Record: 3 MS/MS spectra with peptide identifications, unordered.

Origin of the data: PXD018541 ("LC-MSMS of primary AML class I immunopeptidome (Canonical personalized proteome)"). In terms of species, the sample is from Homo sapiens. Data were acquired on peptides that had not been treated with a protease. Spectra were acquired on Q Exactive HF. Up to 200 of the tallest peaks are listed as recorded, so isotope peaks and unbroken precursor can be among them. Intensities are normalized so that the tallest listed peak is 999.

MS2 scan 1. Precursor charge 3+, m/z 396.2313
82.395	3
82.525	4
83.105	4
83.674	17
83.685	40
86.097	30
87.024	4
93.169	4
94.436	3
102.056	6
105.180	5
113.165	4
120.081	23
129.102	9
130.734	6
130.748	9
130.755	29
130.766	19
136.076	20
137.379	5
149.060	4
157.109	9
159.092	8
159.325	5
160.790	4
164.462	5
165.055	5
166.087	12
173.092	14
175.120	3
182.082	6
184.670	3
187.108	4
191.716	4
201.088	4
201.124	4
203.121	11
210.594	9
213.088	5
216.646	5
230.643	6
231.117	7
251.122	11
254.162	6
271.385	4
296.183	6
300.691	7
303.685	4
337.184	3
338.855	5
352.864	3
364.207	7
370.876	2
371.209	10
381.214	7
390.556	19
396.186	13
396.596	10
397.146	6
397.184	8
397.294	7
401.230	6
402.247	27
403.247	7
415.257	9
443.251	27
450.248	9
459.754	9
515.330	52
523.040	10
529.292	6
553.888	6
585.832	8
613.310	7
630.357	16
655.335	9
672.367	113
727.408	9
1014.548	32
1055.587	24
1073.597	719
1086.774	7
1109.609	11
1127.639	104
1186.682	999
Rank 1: RRFPDLNRL, probability 90%
Matched peaks: 402.247 (y3) | 515.330 (y4) | 630.357 (y5) | 727.408 (y6) | 364.207 (y6++) | 157.109 (b2++) | 230.643 (b3++) | 450.248 (b7++) | 1055.587 (b8) | 296.183 (b2-NH3) | 443.251 (b3-NH3) | 655.335 (b5-NH3) | 390.556 (p-NH3+++) | 1186.682 (p) | 86.097 (L/I immonium) | 120.081 (F immonium) | 403.247 (y3 M+1)

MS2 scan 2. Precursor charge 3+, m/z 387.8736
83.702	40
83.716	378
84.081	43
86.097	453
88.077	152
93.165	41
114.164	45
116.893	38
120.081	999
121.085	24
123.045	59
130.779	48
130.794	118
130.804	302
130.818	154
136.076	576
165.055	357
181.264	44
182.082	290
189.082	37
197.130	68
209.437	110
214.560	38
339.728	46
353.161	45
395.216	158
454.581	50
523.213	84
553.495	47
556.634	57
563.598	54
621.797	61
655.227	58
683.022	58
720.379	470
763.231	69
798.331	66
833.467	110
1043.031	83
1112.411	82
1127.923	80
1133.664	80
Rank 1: RTHPVEIFY, probability 99%
Matched peaks: 182.082 (y1) | 395.216 (b3) | 720.379 (b6) | 833.467 (b7) | 197.130 (internal-PV) | 86.097 (L/I immonium) | 120.081 (F immonium) | 136.076 (Y immonium) | 121.085 (F immonium M+1)

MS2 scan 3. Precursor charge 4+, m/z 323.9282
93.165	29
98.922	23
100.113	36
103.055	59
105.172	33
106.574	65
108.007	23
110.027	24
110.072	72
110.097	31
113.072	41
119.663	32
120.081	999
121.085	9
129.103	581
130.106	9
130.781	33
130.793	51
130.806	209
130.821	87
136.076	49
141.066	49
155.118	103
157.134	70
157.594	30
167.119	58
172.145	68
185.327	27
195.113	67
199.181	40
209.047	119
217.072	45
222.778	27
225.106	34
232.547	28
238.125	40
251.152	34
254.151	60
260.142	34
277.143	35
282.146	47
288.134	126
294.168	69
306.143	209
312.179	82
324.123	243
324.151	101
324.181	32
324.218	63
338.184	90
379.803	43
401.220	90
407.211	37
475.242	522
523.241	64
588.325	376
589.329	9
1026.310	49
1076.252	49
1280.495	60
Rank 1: KMFNALIHRY, probability 99%
Matched peaks: 338.184 (y2) | 475.242 (y3) | 238.125 (y3++) | 588.325 (y4) | 260.142 (b2) | 407.211 (b3) | 288.134 (b5-NH3++) | 401.220 (b7-NH3++) | 251.152 (internal-IH) | 294.168 (internal-HR) | 110.072 (H immonium) | 120.081 (F immonium) | 136.076 (Y immonium) | 121.085 (F immonium M+1) | 589.329 (y4 M+1)